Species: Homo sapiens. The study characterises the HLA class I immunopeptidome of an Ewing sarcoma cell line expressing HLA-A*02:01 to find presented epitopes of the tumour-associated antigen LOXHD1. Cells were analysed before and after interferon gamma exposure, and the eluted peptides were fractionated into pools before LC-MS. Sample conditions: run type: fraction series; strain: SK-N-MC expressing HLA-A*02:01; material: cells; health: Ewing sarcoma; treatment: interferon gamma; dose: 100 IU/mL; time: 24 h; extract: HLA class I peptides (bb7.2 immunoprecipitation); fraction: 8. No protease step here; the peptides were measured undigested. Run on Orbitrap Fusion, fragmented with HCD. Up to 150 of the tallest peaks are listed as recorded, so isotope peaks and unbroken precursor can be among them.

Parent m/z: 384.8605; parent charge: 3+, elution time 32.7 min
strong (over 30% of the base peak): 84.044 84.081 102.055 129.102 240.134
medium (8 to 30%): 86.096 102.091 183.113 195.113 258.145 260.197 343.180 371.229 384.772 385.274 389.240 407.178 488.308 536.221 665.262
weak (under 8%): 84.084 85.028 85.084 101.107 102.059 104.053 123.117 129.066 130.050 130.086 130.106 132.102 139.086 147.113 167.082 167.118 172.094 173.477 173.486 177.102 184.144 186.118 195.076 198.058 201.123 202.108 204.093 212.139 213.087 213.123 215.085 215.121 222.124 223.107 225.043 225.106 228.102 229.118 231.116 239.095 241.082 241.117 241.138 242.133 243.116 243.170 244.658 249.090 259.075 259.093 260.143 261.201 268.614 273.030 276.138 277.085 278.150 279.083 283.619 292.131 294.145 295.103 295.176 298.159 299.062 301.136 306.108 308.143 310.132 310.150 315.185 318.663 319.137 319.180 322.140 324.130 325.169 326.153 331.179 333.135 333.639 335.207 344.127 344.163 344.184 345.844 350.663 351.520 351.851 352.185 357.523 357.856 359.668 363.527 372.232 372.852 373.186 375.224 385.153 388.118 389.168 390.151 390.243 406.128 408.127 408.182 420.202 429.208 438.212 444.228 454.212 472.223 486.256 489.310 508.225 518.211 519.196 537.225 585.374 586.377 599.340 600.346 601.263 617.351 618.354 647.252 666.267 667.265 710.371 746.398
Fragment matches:
132.102  y1
260.197  y2
389.240  y3
488.308  y4
244.658  y4^2+
617.351  y5
746.398  y6
260.143  b2
407.178  b3
204.093  b3^2+
536.221  b4
268.614  b4^2+
665.262  b5
333.135  b5^2+
243.170  y2-17
371.229  y3-18
186.118  y3-18^2+
599.340  y5-18
438.212  y7-18^2+
242.133  b2-18
243.116  b2-17
343.180  b3-64
389.168  b3-18
390.151  b3-17
472.223  b4-64
518.211  b4-18
519.196  b4-17
601.263  b5-64
647.252  b5-18
324.130  b5-18^2+
101.107  a1
508.225  a4
363.527  parent-64^3+
388.118  internal-M[Oxidation]EE-18
406.128  internal-M[Oxidation]EE
408.127  internal-MM[Oxidation]E
486.256  internal-EVEK
84.044  E-18 immonium
84.081  K-17 immonium
86.096  L/I immonium
102.055  E immonium
104.053  M immonium
85.084  K-17 immonium iso1
261.201  y2 iso1
333.639  b5^2+ iso1
344.184  b3-64 iso1
372.232  y3-18 iso1
390.243  y3 iso1
408.182  b3 iso1
489.310  y4 iso1
537.225  b4 iso1
600.346  y5-18 iso1
618.354  y5 iso1
666.267  b5 iso1
667.265  b5 iso2
Rank 1: KMM[Oxidation]EEVEKL
Match confidence: almost certain, 98%
Elemental formula: C48H85N11O17S2 | Monoisotopic mass: 1151.5566 Da | Error: +2.6 ppm | Matched intensity: 48% | Bond coverage: 7 of 8 | From protein: DnaJ homolog subfamily C member 2 (DNAJC2, Q99543) | Protein's organism: Homo sapiens | Stretches of unproven order: K1-M2